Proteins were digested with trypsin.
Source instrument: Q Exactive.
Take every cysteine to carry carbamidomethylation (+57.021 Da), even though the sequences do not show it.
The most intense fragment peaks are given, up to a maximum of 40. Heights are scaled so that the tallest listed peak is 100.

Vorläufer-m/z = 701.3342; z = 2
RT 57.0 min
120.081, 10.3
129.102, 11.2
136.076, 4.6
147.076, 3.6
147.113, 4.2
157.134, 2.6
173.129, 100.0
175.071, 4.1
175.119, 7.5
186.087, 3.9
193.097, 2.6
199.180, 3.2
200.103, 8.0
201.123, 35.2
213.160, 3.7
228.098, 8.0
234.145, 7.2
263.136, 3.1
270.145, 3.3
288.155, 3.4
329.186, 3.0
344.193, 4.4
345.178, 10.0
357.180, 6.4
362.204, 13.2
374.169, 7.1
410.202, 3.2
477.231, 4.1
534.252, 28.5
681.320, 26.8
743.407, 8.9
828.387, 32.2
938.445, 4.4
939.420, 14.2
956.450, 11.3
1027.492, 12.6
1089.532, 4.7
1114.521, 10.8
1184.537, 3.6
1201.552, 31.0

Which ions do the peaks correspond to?
y1 +K (147.113), y2 +S (234.145), y3 +Q (362.204), y4 +D (477.231), y5 +G (534.252), y6 +F (681.320), y7 +F (828.387), y8 +Q (956.450), y9 +A (1027.492), y10 +S (1114.521), y11 +S (1201.552), b2 +SI (201.123), b3 +S (288.155), y1-H2O (129.102), y3-H2O (344.193), y3-NH3 (345.178), y8-H2O (938.445), y8-NH3 (939.420), b3-H2O (270.145), b4-H2O (357.180), a2 (173.129), internal SS-CO (147.076), internal SS (175.071), internal AQ (200.103), internal SSAQ (374.169), immonium F (120.081)

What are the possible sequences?
SISSAQFFGDQSK
Confidence in the match: 99%
Runners-up: none

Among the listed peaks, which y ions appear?
y1, y2, y3, y4, y5, y6, y7, y8, y9, y10 and y11.

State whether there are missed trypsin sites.
There are none.